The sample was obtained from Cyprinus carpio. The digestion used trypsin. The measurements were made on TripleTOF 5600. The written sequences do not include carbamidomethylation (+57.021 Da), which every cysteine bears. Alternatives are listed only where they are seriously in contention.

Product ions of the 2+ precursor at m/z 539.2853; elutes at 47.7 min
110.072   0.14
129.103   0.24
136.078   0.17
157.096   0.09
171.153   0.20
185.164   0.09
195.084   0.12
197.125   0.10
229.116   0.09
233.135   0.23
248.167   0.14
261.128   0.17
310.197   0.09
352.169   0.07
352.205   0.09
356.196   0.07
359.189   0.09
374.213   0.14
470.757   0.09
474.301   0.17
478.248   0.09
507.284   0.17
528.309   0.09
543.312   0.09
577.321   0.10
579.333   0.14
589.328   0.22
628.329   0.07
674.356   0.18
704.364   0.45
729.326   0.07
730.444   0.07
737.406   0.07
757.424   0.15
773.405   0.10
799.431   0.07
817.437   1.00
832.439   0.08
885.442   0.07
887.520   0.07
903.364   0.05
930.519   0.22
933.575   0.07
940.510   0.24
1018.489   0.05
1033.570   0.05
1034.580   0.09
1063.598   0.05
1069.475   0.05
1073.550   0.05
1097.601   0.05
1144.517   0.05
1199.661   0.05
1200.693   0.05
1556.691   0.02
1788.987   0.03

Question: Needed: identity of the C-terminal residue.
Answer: Arginine (R)

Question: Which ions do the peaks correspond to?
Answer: 261.128 b2; 356.196 b3-H2O; 374.213 b3; 474.301 y4; 507.284 precursor-CH4SO(2+); 589.328 y5; 799.431 y7-H2O; 817.437 y7; 885.442 b8-H2O; 930.519 y8

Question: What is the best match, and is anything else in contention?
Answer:
1. M[Oxidation]LLDDIVSR (prob. 99%)

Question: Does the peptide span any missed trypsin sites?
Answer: There are none.

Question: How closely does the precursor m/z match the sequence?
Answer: Expected m/z 539.2841; deviation +2.3 ppm.